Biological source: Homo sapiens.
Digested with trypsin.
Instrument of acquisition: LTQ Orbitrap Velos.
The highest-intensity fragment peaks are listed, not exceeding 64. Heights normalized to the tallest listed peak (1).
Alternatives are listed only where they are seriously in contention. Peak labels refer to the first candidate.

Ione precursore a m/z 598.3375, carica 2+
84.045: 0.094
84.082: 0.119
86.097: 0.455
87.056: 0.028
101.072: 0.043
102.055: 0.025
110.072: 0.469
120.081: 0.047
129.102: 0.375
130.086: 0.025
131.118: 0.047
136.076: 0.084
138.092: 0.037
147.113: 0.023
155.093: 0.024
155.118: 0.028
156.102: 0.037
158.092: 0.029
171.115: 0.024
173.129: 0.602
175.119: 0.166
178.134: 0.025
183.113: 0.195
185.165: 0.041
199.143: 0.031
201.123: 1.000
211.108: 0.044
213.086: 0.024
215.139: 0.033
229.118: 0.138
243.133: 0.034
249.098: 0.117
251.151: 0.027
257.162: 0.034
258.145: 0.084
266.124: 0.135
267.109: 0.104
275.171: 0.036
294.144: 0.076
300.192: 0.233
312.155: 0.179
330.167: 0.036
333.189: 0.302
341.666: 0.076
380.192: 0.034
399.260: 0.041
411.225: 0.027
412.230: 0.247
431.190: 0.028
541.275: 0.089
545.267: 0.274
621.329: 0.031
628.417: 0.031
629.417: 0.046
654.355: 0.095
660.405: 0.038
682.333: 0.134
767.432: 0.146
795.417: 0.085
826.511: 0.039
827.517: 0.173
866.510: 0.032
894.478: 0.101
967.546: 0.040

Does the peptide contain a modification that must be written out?
Negative.

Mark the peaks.
147.113 [y1 +K] | 275.171 [y2 +Q] | 412.230 [y3 +H] | 541.275 [y4 +E] | 654.355 [y5 +L] | 767.432 [y6 +L] | 866.510 [y7 +V] | 967.546 [y8 +T] | 229.118 [b2 +EV] | 330.167 [b3 +T] | 129.102 [y1-H2O] | 130.086 [y1-NH3] | 257.162 [y2-H2O] | 258.145 [y2-NH3] | 211.108 [b2-H2O] | 312.155 [b3-H2O] | 411.225 [b4-H2O] | 102.055 [a1] | 201.123 [a2] | 215.139 [int. LE-CO] | 243.133 [int. LE] | 249.098 [int. EH-H2O] | 266.124 [int. HQ] | 267.109 [int. EH] | 300.192 [int. VTV] | 380.192 [int. LEH] | 84.045 [imm E-H2O] | 84.082 [imm K-NH3] | 86.097 [imm L/I] | 101.072 [imm Q] | 110.072 [imm H]

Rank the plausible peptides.
EVTVLLEHQK (confidence 99%)

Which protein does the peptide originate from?
Desmocollin-3 (DSC3, Q14574), residues 108 to 117.

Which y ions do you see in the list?
y1, y2, y3, y4, y5, y6, y7 and y8.

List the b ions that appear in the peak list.
b2 and b3.

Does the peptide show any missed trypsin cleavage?
None present.